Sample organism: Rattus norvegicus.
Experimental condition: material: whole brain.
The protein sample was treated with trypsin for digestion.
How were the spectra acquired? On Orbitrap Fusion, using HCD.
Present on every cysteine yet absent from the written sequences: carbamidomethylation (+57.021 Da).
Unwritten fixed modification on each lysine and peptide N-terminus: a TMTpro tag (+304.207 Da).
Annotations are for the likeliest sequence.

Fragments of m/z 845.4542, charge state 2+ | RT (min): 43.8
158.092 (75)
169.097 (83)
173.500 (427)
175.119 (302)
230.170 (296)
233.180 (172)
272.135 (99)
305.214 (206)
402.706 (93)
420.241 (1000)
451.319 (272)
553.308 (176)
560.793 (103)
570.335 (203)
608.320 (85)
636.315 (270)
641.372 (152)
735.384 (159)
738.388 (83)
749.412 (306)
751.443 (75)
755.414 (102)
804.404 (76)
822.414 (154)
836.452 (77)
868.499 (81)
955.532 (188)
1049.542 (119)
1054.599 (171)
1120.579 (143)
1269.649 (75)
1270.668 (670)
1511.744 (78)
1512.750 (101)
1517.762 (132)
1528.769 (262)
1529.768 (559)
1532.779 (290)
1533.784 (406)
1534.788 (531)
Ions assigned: 175.119 y(1) +R; 570.335 y(5); 641.372 y(6) +A; 755.414 y(7) +N; 868.499 y(8) +L; 955.532 y(9) +S; 1054.599 y(10) +V; 1270.668 y(12) +SE; 420.241 b(1) +D; 636.315 b(3) +SE; 735.384 b(4) +V; 822.414 b(5) +S; 1049.542 b(7) +LN; 1120.579 b(8) +A; 158.092 y(1)-NH3; 272.135 y(2)-NH3; 553.308 y(5)-NH3; 738.388 y(7)-NH3; 804.404 b(5)-H2O; 608.320 a(3); 836.452 parent-H2O++; 169.097 int. AP; 305.214 intact tag
Ranking: {"DSEVSLNAPAINR": "99%"}
Chemical formula: C65[13C]7H121N19[15N]2O25
Theoretical neutral mass: 1688.9018 Da
Protein match: NHS-like 1 (Nhsl1, A0A8I6ASC1)
Residues: 571-583
Precursor neutral mass: 1688.894 Da
Residues the ladder does not order: S2-E3, P9-N12